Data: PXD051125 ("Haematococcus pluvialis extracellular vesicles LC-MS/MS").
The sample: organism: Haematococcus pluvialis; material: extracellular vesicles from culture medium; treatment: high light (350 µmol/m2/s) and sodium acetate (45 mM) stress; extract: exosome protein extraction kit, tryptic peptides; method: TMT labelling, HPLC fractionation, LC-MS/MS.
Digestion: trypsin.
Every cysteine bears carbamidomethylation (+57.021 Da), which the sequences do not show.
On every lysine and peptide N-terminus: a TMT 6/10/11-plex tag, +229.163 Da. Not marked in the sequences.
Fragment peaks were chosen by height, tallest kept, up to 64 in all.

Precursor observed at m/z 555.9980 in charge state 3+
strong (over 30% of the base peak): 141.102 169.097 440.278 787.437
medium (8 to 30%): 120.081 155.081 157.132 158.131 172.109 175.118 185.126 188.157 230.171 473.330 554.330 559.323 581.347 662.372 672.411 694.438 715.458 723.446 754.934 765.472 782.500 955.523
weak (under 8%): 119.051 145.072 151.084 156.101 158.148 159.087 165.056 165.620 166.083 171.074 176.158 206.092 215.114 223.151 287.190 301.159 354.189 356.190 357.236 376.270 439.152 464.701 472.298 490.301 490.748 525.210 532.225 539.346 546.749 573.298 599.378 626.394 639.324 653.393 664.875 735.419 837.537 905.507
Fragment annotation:
175.118: y1 +R
782.500: y7
440.278: y8++ +P
554.330: y10++ +LD
662.372: y12++ +ES
472.298: b2 +IE
559.323: b3 +S
672.411: b4 +L
787.437: b5 +D
955.523: b7 +PA
215.114: y2-NH3
581.347: y5-NH3
694.438: y6-NH3
765.472: y7-NH3
141.102: int(PA-CO)
155.081: int(PG)
157.132: int(AL-CO)
169.097: int(PA)
185.126: int(AL)
230.171: whole tag
Top candidate: IESLDPALIRPGR
Confidence: near certain
Close rivals: none
Molecular formula: C71[13C]4H129N20[15N]O21 | Calculated monoisotopic mass: 1664.9776 Da | Intensity explained: 61% | Backbone bonds with an ion: 8 of 12 | Precursor neutral mass: 1664.972 Da | Stretches of unproven order: L8-G12